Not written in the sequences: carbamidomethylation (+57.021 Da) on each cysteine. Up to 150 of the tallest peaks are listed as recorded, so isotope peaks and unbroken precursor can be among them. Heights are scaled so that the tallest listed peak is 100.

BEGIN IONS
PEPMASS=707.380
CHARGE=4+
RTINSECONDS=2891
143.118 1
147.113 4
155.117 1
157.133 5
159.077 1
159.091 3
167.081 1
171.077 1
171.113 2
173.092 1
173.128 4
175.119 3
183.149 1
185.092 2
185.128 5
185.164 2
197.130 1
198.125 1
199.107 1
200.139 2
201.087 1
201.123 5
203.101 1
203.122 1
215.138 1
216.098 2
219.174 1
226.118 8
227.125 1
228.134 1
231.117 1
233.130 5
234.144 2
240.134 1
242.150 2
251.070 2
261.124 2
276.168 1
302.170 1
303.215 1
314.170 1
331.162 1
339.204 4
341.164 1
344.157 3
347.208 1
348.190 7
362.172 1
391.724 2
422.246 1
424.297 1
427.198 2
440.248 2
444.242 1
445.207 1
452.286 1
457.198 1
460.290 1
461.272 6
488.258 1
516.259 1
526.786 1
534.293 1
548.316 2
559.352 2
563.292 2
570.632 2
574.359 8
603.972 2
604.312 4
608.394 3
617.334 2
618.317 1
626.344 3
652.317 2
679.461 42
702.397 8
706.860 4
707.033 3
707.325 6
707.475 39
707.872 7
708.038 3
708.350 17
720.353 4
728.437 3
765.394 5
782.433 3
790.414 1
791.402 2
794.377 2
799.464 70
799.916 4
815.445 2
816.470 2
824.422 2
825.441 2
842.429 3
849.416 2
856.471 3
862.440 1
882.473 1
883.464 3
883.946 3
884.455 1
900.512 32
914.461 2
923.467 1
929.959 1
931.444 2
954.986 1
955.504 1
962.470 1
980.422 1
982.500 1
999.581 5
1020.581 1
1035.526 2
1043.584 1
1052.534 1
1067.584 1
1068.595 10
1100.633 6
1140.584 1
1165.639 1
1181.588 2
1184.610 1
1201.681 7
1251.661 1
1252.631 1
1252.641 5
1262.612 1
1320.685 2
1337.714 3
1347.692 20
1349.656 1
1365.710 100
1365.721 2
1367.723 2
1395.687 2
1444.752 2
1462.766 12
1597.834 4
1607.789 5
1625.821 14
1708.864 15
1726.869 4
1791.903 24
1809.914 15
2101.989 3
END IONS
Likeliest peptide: IAESNHIK[Methyl]LSGSNPYTTVTPQIINSK
Conf.: 85%
Close rivals: other (15%)
Modifications: methylation on K8 | Formula: C124H204N34O41 | Theoretical neutral mass: 2825.4923 Da | Intensity explained: 58% | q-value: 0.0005 | From protein: Alpha-actinin-4 (ACTN4, O43707) | Measured neutral mass: 2825.491 Da
Fragment annotation: 1365.710: b13, 799.464: y7, 900.512: y8, 1347.692: b13-H2O, 1708.864: b16-H2O, 1809.914: b17-H2O, 1625.821: b15, 1462.766: b14, 226.118: internal PQ, 574.359: y5, 1201.681: y11, 348.190: y3, 461.272: y4, 1100.633: y10, 999.581: y9, 185.128: b2, 765.394: b7, 157.133: a2, 201.123: internal LS, 233.130: internal PY-CO, 339.204: internal PQI, 1726.869: b16, 147.113: y1, 1597.834: a15, 173.128: internal LS-CO, 1337.714: a13, 344.157: internal PYT-H2O, 626.344: b12^2, 782.433: y7-NH3, 1444.752: b14-H2O, 617.334: b12-H2O^2, 261.124: internal PY, 185.092: internal TT-H2O, 242.150: internal QI, 234.144: y2, 914.461: b17^2, 391.724: y7-NH3^2, 171.113: internal TP-CO, 440.248: internal TPQI, 200.139: internal IN-CO, 452.286: internal PQII, 1020.581: b9, 228.134: internal IN, 954.986: b18-H2O^2, 199.107: internal TP, 198.125: internal PQ-CO, 302.170: internal TTV, 201.087: internal AE, 314.170: b3, 173.092: internal AE-CO, 1251.661: b12, 444.242: y4-NH3, 488.258: b14^3, 203.101: internal TT, 331.162: y3-NH3, 362.172: internal PYT, 227.125: internal PQ M+1

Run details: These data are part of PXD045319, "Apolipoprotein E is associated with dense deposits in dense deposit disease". Sample from Homo sapiens. Sample conditions: material: laser-microdissected glomeruli (FFPE kidney biopsy); clinical group: C3 glomerulonephritis. Proteins were cut into peptides with trypsin.